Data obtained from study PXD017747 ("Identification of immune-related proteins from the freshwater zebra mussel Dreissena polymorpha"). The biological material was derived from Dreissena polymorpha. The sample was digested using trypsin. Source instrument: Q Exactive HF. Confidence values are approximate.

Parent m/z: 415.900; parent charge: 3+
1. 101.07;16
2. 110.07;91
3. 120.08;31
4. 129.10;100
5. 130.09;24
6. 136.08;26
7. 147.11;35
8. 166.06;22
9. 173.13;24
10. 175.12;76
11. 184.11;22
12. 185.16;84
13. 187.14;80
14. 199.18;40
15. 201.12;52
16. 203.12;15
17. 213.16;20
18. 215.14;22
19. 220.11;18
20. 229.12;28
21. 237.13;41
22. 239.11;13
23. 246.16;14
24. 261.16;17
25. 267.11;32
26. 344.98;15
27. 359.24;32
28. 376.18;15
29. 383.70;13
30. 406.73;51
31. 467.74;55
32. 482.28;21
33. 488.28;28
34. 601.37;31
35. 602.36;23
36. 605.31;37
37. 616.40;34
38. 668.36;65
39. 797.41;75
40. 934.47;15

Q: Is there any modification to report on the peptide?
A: No reportable modification.

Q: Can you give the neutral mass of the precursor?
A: 1244.678 Da, from (m/z − 1.00728) × 3.

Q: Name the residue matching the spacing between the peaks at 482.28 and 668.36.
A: The peaks are 186.08 apart, matching tryptophan (W) with residue mass 186.08.

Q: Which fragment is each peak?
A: y_1+ +R (175.12), y_4+ +GHL (482.28), y_5+ +W (668.36), y_6+ +E (797.41), y_7+ +H (934.47), y_7++ (467.74), b_2+ +VI (213.16), a_2+ (185.16), imm H (110.07)

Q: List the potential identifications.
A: VIVHEWGHLR
Estimated confidence: near certain, 99%
Not ruled out: n/a

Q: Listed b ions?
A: b2.

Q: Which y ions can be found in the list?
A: y1, y4, y5, y6 and y7.